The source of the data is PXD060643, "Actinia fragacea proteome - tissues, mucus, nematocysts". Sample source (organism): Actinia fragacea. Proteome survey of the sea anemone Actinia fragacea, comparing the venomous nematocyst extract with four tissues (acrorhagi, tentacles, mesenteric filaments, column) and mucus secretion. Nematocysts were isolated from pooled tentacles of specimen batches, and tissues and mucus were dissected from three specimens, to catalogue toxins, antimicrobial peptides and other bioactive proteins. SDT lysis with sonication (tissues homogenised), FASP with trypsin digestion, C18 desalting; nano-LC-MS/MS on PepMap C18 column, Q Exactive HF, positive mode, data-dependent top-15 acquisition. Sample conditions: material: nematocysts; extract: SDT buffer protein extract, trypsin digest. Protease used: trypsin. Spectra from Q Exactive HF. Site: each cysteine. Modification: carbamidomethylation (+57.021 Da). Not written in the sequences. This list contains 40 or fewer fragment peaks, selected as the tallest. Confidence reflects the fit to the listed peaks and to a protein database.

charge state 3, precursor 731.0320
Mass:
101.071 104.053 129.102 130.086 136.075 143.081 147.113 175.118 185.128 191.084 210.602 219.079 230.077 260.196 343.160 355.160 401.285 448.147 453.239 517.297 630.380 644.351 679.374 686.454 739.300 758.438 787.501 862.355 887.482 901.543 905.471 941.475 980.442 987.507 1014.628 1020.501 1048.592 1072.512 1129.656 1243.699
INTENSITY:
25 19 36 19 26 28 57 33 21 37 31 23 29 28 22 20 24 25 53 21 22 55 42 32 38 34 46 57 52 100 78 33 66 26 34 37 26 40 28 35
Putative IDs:
- KLPIVCDDMVDPEFGTGAVK, probability 90%
Modified residues: only the fixed ones
Chemical formula: C96H155N23O31S2
Calculated monoisotopic mass: 2190.0701 Da
Intensity explained: 28%
Bond coverage: 6 of 19
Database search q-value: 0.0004
Precursor neutral mass: 2190.074 Da
Order not shown by the fragments: K1-D8, P12-E13, F14-V19
Annotated peaks:
104.053: imm M
129.102: y1-H2O
130.086: y1-NH3
147.113: y1
453.239: y9²⁺
679.374: y7
905.471: y9
941.475: b8
1020.501: y10
1072.512: b9
Likely co-fragmented peptide: SMNDLNTTAILLR/2 at m/z 731.39, with y1 175.118, b2 219.079, y3 401.285, b4 448.147, y6 686.454, y7 787.501, y8 901.543, y9 1014.628, y10 1129.656, y11 1243.699